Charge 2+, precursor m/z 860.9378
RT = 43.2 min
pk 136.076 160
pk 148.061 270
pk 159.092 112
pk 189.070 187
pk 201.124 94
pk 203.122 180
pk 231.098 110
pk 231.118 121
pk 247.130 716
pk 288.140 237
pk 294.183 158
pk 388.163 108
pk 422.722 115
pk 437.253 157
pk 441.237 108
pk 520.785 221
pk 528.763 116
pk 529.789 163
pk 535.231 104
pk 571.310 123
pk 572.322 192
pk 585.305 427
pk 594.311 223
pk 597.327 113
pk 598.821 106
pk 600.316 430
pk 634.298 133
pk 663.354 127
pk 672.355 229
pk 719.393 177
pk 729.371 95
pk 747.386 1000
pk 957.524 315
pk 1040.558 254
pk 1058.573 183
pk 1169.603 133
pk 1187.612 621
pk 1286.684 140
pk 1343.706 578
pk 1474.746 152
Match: IVSHYFPLTEVGMVE (confidence 99%)
Modified residues: none
Theoretical neutral mass: 1719.8542 Da
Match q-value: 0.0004
Protein: Gap junction alpha-8 protein (GJA8, P48165)
Residues: 274-288
Observed mass: 1719.861 Da
Annotation: 747.386: b(6), 247.130: y(2), 1187.612: b(10), 1343.706: b(12), 600.316: b(5), 585.305: b(10)-18^2+, 957.524: b(8), 148.061: y(1), 1040.558: b(9)-18, 288.140: VGM internal, 672.355: b(12)^2+, 594.311: b(10)^2+, 520.785: b(9)-18^2+, 572.322: a(5), 189.070: GM internal, 1058.573: b(9), 203.122: MV-28 internal, 719.393: a(6), 529.789: b(9)^2+, 136.076: immonium Y, 437.253: b(4), 1474.746: b(13), 1286.684: b(11), 1169.603: b(10)-18, 663.354: b(12)-18^2+, 231.118: MV internal, 422.722: b(7)^2+, 597.327: PLTEVG internal, 231.098: TE internal, 388.163: SHY internal, 441.237: PLTE internal, 535.231: SHYF internal, 729.371: b(6)-18

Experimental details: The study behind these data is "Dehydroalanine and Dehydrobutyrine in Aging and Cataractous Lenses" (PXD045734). This sample is of Homo sapiens origin. Recorded for this sample: material: lens fiber cells; extract: urea-insoluble fraction. The protease used was trypsin. Spectra from Q Exactive, fragmentation method HCD.